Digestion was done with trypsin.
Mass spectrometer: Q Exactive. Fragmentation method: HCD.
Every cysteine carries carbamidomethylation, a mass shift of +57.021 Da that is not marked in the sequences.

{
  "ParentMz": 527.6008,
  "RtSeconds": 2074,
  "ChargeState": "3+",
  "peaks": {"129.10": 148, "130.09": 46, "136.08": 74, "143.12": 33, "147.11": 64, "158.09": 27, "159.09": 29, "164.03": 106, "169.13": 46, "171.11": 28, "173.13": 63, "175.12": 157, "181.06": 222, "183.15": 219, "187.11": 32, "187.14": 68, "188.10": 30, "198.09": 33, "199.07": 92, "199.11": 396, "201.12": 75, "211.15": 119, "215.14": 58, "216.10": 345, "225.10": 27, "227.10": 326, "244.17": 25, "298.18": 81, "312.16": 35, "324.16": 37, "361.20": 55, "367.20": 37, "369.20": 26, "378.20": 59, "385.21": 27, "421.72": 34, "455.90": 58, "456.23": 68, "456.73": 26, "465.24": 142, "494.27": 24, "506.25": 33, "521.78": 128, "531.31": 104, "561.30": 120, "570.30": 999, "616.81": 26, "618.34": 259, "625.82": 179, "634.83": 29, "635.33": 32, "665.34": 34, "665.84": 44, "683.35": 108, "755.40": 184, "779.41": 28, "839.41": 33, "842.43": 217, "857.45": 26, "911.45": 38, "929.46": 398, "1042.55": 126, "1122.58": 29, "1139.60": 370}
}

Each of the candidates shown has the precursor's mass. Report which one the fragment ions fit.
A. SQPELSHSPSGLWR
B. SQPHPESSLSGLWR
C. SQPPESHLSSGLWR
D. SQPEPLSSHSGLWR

Chosen: D (SQPEPLSSHSGLWR). The counts of b and y ions that match are 9 for A, 7 for B, 9 for C and 17 for D.

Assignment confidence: near certain, 99%
Peaks accounted for: {"internal GL-28": 143.12, "y1-17": 158.09, "imm(W)": 159.09, "internal GL": 171.11, "internal LS-28": 173.13, "y1": 175.12, "internal PL-28": 183.15, "a2": 188.10, "b2-18": 198.09, "b2-17": 199.07, "internal PE-28": 199.11, "internal LS": 201.12, "internal PL": 211.15, "b2": 216.10, "internal SH": 225.10, "internal PE": 227.10, "internal PLS": 298.18, "internal PEP": 324.16, "y2": 361.20, "y6-18^2": 369.20, "y6^2": 378.20, "internal PLSS": 385.21, "y7^2": 421.72, "y12^3": 455.90, "y8-18^2": 456.23, "y8^2": 465.24, "y9^2": 521.78, "y4": 531.31, "y10-18^2": 561.30, "y10^2": 570.30, "y5": 618.34, "y11-18^2": 625.82, "y11^2": 634.83, "y11^2 iso1": 635.33, "y12^2": 683.35, "y6": 755.40, "y7": 842.43, "y8-18": 911.45, "y8": 929.46, "y9": 1042.55, "y10-17": 1122.58, "y10": 1139.60}